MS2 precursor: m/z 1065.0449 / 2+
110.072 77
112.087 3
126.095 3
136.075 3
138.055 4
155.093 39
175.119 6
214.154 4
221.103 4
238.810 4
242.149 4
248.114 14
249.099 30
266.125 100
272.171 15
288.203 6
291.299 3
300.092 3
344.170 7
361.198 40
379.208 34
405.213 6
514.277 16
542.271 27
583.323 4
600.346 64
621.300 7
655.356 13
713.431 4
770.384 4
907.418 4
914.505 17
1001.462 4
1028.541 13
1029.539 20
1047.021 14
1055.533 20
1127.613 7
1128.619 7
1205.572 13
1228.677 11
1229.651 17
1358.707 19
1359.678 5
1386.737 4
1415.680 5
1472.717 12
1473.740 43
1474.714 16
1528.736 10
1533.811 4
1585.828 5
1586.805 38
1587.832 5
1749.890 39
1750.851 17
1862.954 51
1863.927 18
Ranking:
#1 QHLYRSIINFFVEC[+57.0215]FR	0.90
Mods: carbamidomethylation on C14; Formula: C99H145N27O24S; Error: +3.6 ppm; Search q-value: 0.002; Protein match: A-type potassium channel modulatory protein DPP6 (DPP6, P42658); Residues: 833-848; Protein's organism: Homo sapiens; Precursor neutral mass: 2128.075 Da
Peak annotations: 110.072 imm H; 112.087 imm R-NH3; 136.075 imm Y; 175.119 y1; 248.114 b2-H2O; 249.099 b2-NH3; 266.125 b2; 361.198 b3-H2O; 379.208 b3; 514.277 a4; 542.271 b4; 1750.851 y13

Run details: The specimen is from Homo sapiens. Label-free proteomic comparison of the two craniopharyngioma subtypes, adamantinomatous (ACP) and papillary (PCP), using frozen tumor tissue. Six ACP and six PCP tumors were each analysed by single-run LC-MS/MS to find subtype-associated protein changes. Experimental condition: material: tumor tissue; clinical group: adamantinomatous craniopharyngioma. Protease used: trypsin. Recorded with HCD fragmentation (instrument: Q Exactive Plus).